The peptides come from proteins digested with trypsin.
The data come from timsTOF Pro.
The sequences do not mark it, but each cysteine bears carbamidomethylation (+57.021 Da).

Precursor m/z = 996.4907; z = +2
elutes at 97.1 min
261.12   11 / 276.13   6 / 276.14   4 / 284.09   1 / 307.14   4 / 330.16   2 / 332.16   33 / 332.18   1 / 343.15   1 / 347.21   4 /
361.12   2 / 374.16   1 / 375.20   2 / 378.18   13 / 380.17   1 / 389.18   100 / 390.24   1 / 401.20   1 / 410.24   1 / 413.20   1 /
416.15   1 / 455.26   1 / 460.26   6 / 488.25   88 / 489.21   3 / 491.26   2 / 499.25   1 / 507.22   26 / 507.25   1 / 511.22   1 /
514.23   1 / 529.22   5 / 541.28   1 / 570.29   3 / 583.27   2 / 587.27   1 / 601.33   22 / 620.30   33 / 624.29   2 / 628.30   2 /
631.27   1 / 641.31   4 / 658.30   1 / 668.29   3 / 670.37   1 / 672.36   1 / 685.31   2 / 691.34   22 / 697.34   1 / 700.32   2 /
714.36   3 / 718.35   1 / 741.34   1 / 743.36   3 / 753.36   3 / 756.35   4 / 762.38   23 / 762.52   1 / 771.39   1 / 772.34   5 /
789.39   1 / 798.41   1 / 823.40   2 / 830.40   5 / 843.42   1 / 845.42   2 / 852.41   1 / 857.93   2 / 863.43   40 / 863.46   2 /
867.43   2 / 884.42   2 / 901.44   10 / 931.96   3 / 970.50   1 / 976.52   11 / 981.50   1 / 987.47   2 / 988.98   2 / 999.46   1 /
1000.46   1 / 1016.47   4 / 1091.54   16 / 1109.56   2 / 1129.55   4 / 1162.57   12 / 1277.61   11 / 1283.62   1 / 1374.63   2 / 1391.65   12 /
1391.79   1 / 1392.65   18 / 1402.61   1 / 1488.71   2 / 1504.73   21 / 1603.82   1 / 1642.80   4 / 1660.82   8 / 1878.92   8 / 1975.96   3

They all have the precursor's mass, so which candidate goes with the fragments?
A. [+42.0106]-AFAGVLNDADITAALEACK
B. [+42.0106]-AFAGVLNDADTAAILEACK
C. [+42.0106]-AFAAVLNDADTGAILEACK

A
Counting the matched b and y ions gives 24 for A, 21 for B and 8 for C.

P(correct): 0.99
Assigned peaks: 307.14 y2; 378.18 y3; 507.22 y4; 620.30 y5; 691.34 y6; 762.38 y7; 863.43 y8; 976.52 y9; 1091.54 y10; 1162.57 y11; 1277.61 y12; 1391.65 y13; 1504.73 y14; 1660.82 y16; 1878.92 y18; 261.12 b2; 332.16 b3; 389.18 b4; 488.25 b5; 601.33 b6; 830.40 b8; 901.44 b9; 1016.47 b10; 1129.55 b11; 489.21 y4-H2O; 845.42 y8-H2O; 1374.63 y13-NH3; 1642.80 y16-H2O; 857.93 y17-NH3²⁺; 884.42 b9-NH3; 1283.62 b13-H2O; 460.26 a5; 987.47 precursor-H2O²⁺; 276.13 internal FAG; 330.16 internal DIT; 361.12 internal EAC; 375.20 internal FAGV; 1392.65 y13 isotope